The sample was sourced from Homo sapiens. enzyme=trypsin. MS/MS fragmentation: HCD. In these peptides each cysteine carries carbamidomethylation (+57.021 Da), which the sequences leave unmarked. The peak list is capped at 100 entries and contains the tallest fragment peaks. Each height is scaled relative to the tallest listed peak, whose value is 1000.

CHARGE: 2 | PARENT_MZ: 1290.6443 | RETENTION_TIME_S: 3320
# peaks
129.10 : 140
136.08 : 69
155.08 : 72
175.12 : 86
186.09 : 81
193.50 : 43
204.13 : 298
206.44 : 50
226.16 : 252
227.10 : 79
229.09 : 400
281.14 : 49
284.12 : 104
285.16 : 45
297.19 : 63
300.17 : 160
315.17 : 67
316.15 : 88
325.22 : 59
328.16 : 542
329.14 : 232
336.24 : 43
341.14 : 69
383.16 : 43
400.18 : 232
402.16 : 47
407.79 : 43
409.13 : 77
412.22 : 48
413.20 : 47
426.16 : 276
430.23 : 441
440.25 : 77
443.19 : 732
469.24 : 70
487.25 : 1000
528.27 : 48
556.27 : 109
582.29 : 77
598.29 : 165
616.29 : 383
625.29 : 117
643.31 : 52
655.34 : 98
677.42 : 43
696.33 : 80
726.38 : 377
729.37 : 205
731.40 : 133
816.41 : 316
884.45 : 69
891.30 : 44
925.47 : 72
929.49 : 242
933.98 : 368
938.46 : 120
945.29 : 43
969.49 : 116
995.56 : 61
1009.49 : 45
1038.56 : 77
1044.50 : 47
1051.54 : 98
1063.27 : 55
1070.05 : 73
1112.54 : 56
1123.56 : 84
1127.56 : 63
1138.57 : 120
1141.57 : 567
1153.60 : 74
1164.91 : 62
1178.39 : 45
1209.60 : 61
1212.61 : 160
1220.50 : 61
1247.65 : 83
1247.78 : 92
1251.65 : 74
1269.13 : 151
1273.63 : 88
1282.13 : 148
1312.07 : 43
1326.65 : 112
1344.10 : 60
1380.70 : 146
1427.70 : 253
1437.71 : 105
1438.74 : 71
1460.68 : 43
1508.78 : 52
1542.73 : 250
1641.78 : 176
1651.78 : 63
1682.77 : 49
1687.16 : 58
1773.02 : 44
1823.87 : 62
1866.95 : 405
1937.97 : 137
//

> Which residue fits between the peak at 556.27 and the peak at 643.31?
Observed 87.04, residue mass 87.03, matched to serine (S).

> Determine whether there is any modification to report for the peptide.
Yes, as follows: carbamylation on the N-terminus.

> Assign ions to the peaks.
204.13 (y2 +GK); 430.23 (y4 +PE); 487.25 (y5 +G); 616.29 (y6 +E); 729.37 (y7 +L); 816.41 (y8 +S); 929.49 (y9 +L); 1141.57 (y11 +PD); 1212.61 (y12 +A); 1326.65 (y13 +N); 1427.70 (y14 +T); 1542.73 (y15 +D); 1641.78 (y16 +V); 1866.95 (y18 +PK); 933.98 (y18^2); 1937.97 (y19 +A); 969.49 (y19^2); 229.09 (b2 +(carb)-AN); 328.16 (b3 +V); 443.19 (b4 +D); 556.27 (b5 +I); 643.31 (b6 +S); 1038.56 (b10); 1651.78 (b16); 129.10 (y1-H2O); 315.17 (y3-H2O); 316.15 (y3-NH3); 412.22 (y4-H2O); 413.20 (y4-NH3); 469.24 (y5-H2O); 598.29 (y6-H2O); 1123.56 (y11-H2O); 925.47 (y18-NH3^2); 426.16 (b4-NH3); 625.29 (b6-H2O); 696.33 (b7-H2O); 300.17 (a3); 528.27 (a5); 1282.13 (prec-NH3^2); 155.08 (int(GP)); 186.09 (int(NA)); 226.16 (int(PK)); 227.10 (int(PE)); 284.12 (int(APD)); 297.19 (int(APK)); 325.22 (int(PKV)); 329.14 (int(NVD)); 341.14 (int(GPEG)); 402.16 (int(DTNA)); 440.25 (int(PKVD)); 655.34 (int(PKVDTN))

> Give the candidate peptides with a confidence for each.
1. (carb)-ANVDISAPKVDTNAPDLSLEGPEGK (confidence 99%)

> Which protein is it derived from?
Neuroblast differentiation-associated protein AHNAK (AHNAK, Q09666), residues 1025 to 1049.

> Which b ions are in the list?
b2, b3, b4, b5, b6, b10 and b16.

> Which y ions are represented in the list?
y2, y4, y5, y6, y7, y8, y9, y11, y12, y13, y14, y15, y16, y18 and y19.